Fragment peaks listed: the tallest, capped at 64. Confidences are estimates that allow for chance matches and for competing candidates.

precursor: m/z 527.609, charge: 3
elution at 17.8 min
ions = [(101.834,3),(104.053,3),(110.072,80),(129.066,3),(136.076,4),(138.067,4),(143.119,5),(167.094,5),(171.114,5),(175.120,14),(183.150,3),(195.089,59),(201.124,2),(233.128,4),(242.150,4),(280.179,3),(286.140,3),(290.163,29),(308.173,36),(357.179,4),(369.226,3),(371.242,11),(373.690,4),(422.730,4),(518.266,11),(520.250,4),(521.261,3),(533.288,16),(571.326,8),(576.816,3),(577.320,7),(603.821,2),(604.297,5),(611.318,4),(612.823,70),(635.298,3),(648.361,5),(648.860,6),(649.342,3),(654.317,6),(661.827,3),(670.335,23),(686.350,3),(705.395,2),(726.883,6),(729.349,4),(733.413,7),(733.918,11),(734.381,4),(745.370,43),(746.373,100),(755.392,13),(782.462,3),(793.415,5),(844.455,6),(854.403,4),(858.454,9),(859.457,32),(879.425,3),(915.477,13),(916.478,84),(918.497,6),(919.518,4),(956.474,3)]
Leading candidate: AGLDPVRDADAEPVR
Assignment confidence: confident, 99%
Mods: none
Molecular formula: C66H109N21O24
Theoretical neutral mass: 1579.7954 Da
Bonds covered: 9 of 14
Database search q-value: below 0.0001
Protein match: Peptidyl-prolyl cis-trans isomerase domain protein (DVU_1901, Q72AT9)
Position in protein: 91-105
Residues whose order the peaks leave open: P5-A9, A11-E12
Ions assigned: b2 129.066 | y1 175.120 | b3 242.150 | internal GLD 286.140 | b4 357.179 | y3 371.242 | y5 571.326 | y11-H2O(2+) 603.821 | y11(2+) 612.823 | b13(2+) 654.317 | y12-NH3(2+) 661.827 | y12(2+) 670.335 | y6 686.350 | y13(2+) 726.883 | y14(2+) 755.392 | y8-H2O 854.403
Apparently also in the isolation window: HGLPDNLMR (2+), giving b2 195.089 | b3 308.173 | y4 533.288 | y6 745.370 | y7 858.454 | y8 915.477

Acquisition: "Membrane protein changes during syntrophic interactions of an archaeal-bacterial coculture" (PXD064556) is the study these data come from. Species listed for the study: Nitratidesulfovibrio vulgaris str. Hildenborough and Methanococcus maripaludis S2. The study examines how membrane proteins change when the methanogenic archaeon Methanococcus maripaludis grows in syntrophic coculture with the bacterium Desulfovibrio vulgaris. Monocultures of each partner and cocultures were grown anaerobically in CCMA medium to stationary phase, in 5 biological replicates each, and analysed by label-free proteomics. Conditions of this sample: material: whole cells; medium: CCMA medium, anaerobic, 37 °C; time: stationary phase. Digestion: trypsin. Instrument and fragmentation method: Orbitrap Exploris 480, HCD.